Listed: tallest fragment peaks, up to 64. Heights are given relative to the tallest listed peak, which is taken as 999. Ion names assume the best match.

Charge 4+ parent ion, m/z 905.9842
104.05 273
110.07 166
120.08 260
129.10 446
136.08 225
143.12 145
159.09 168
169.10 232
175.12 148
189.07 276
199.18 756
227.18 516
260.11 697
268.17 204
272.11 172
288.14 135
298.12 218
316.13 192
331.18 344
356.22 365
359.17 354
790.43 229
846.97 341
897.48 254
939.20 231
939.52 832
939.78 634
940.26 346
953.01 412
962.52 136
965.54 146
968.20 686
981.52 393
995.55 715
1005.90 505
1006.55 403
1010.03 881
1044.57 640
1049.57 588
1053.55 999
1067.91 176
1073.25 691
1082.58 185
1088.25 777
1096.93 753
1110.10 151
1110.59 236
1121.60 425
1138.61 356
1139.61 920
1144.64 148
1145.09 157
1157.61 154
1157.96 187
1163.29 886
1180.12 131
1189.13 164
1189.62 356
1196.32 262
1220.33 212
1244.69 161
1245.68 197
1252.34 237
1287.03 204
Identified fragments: y1 (175.12) | y14^2 (790.43) | y15^2 (846.97) | y17^2 (953.01) | y18^2 (981.52) | y19^2 (1010.03) | y20^2 (1053.55) | y21^2 (1110.10) | y22^2 (1138.61) | y23^2 (1189.13) | y24^2 (1245.68) | y27^3 (939.52) | y29^3 (995.55) | y30^3 (1044.57) | y31^3 (1088.25) | b2 (189.07) | b3 (260.11) | b4 (359.17) | y23-H2O^2 (1180.12) | a4 (331.18) | immonium M (104.05) | immonium F (120.08) | y23^2 isotope (1189.62)
Match: MGAVMFPARVALTGLSGGPDLSSVFSLLGREETVR (99%)
Elemental formula: C159H262N44O48S2 | Monoisotopic mass: 3619.8855 Da | Precursor error: +6.1 ppm | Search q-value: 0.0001

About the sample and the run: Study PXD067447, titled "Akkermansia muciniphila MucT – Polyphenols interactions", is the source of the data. Sample from Akkermansia muciniphila ATCC BAA-835. Recorded for this sample: strain: MucT (ATCC BAA-835); material: cells; medium: basal medium; treatment: vehicle control; time: 21 h. The protease here was trypsin. Precursors were fragmented using HCD; instrument: Orbitrap Exploris 480.